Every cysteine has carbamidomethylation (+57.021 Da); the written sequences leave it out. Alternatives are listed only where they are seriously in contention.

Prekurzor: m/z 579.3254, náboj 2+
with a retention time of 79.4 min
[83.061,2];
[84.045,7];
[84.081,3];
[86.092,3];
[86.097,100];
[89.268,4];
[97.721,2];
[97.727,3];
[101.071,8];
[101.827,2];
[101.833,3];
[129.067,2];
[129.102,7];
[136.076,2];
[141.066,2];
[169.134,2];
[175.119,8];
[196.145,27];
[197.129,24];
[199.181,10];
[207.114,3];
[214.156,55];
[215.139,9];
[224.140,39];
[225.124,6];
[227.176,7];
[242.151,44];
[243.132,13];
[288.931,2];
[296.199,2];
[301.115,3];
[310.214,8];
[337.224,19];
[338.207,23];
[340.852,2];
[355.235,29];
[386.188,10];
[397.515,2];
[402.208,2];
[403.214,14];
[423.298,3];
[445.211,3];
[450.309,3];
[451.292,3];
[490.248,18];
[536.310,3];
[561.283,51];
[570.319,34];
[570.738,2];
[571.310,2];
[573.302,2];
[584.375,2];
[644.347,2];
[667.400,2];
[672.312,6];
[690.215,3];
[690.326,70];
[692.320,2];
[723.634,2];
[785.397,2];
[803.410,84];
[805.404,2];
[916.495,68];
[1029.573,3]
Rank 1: QLIIEASPMR
Estimated probability: 99%
Modified residues: none | Molecular formula: C50H88N14O15S | Monoisotopic mass: 1156.6274 Da | Precursor error: +7.6 ppm | Bonds covered: 8 of 9 | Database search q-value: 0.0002 | Protein's organism: Nematostella vectensis | Precursor neutral mass: 1156.636 Da | Stretches of unproven order: P8-M9
What each peak is: 86.097 imm L/I | 803.410 y7 | 690.326 y6 | 916.495 y8 | 214.156 a2 | 561.283 y5 | 242.151 b2 | 224.140 b2-H2O | 570.319 p-H2O 2+ | 355.235 b3 | 338.207 b3-NH3 | 337.224 b3-H2O | 490.248 y4 | 403.214 y3 | 243.132 int(IE) | 386.188 y3-NH3 | 199.181 int(LI-CO) | 215.139 int(IE-CO) | 175.119 y1 | 101.071 a1 | 227.176 int(LI) | 84.045 imm E-H2O | 225.124 b2-NH3 | 672.312 y6-H2O | 451.292 b4-NH3 | 1029.573 y9 | 450.309 b4-H2O | 785.397 y7-H2O | 402.208 y7 2+

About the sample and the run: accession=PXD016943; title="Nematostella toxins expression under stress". Species: Nematostella vectensis. The digest was prepared with trypsin. The instrument in this experiment was Q Exactive; ions were fragmented by HCD.